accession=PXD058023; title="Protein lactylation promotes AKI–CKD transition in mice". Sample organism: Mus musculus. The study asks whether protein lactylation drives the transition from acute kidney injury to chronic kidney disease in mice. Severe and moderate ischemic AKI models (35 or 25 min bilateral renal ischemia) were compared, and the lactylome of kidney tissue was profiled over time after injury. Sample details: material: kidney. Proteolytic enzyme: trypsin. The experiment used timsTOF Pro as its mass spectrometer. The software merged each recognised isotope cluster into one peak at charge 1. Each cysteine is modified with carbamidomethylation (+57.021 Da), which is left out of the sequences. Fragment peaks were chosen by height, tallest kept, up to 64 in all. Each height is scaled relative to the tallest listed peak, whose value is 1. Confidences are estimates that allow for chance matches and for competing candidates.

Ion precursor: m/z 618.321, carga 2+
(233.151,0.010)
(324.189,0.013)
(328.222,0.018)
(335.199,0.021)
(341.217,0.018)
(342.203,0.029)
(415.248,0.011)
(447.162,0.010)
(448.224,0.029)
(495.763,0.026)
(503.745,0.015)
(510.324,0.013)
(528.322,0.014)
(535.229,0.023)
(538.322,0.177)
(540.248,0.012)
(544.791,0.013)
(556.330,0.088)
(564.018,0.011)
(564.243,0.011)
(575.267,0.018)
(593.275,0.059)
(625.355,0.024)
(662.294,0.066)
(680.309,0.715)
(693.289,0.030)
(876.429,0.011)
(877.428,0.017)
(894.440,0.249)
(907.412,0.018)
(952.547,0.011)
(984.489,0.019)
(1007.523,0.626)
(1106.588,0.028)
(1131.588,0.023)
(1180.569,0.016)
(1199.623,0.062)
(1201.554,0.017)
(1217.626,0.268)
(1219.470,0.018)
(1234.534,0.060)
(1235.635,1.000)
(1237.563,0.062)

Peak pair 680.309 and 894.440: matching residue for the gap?
The gap is 214.131, which matches lysine (K) with hydroxyisobutyrylation, residue mass 214.132.

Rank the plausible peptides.
EVLK[hydroxyisobutyryl]SEETSK (confidence 90%)

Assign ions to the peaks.
- b3-18, 324.189
- int(LK[hydroxyisobutyryl]), 328.222
- b3, 342.203
- b4-18, 538.322
- y9-18(2+), 544.791
- b4, 556.330
- y5-18, 575.267
- y5, 593.275
- b5-18, 625.355
- y6-18, 662.294
- y6, 680.309
- y7-18, 876.429
- y7-17, 877.428
- y7, 894.440
- b8-18, 984.489
- y8, 1007.523
- y9, 1106.588
- prec, 1235.635